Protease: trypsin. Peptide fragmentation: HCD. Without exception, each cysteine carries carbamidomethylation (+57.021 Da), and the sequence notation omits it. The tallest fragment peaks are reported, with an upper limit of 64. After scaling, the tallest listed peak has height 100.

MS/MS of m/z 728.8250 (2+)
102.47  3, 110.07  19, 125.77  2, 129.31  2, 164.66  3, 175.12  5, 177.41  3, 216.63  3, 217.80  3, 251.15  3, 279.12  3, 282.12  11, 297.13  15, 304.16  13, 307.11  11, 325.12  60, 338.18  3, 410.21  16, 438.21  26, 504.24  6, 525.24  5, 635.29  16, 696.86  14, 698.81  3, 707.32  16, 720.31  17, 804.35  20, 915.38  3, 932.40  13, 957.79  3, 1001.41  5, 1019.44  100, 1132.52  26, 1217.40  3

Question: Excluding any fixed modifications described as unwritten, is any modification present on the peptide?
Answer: Yes, the peptide is modified: carbamylation on the N-terminus.

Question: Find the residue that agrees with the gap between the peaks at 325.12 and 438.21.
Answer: That is a gap of 113.09, so it matches leucine or isoleucine (L/I) (residue mass 113.08).

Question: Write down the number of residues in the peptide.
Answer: 13 amino acid residues.

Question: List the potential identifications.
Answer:
* (+43.01)-GSHISQGNEAEER (0.99)

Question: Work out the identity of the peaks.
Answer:
110.07	imm. H
175.12	y_1
251.15	int(HI)
297.13	a_3
304.16	y_2
307.11	b_3-18
325.12	b_3
338.18	int(SHI)
410.21	a_4
438.21	b_4
504.24	y_4
525.24	b_5
635.29	y_11^2
720.31	parent-17^2
804.35	y_7
915.38	y_8-17
932.40	y_8
1019.44	y_9
1132.52	y_10

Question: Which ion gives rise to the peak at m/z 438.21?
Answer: That's b_4 at m/z 438.21, in other words the first 4 residues (GSHI), charge 1+.

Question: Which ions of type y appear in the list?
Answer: y1, y2, y4, y7, y8, y9, y10 and y11.